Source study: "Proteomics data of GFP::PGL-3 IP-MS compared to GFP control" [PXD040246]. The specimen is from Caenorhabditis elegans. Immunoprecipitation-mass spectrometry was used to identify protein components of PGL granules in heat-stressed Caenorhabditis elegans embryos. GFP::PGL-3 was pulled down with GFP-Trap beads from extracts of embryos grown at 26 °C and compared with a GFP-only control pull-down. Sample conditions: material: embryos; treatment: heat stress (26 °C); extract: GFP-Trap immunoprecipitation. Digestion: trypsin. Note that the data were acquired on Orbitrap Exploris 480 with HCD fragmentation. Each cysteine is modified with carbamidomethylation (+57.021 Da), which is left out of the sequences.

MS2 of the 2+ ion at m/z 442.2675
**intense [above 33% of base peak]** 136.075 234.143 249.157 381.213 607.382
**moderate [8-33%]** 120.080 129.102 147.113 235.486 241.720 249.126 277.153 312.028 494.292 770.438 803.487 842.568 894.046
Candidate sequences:
#1 LYIIFSK, probability 0.99
Formula: C45H70N8O10; Calculated mass: 882.5215 Da; Precursor error: -1.2 ppm; Intensity explained: 80%; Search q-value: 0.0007; Order not fixed by the main ion series: none
Peak identities: 120.08: immonium F, 129.10: y(1)-H2O+, 136.08: immonium Y, 147.11: y(1)+, 234.14: y(2)+, 249.16: a(2)+, 277.15: b(2)+, 381.21: y(3)+, 494.29: y(4)+, 607.38: y(5)+, 770.44: y(6)+